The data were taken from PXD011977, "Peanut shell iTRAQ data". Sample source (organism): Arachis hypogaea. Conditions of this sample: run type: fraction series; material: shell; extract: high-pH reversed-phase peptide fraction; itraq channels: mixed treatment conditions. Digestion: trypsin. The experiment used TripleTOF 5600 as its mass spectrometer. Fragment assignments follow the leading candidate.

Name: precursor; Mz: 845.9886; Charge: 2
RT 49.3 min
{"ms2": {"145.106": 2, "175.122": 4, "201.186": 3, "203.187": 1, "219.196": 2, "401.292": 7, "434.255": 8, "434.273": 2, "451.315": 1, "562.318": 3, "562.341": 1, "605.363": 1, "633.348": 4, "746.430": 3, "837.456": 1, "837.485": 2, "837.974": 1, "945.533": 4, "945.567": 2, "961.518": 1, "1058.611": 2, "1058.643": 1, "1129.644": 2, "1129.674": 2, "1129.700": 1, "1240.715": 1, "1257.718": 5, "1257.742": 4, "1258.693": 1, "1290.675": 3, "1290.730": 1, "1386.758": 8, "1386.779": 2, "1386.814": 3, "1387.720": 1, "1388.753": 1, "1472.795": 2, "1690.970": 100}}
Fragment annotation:
175.122: y1
401.292: y3
434.255: b1
562.318: b2
605.363: a3
633.348: b3
746.430: b4
837.485: prec-NH3 2+
945.533: y8
961.518: b6
1058.611: y9
1129.644: y10
1257.718: y11
1290.675: b9
1386.758: b10-NH3
Hits:
1. (itraq8)-EQAITNLTDLLR 99%
Elemental formula: C66[13C]7H127N20[15N]O24 | Monoisotopic mass: 1689.9568 Da | Mass error: +3.5 ppm | Matched intensity: 29% | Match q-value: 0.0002 | Stretches of unproven order: T5-N6, L7-D9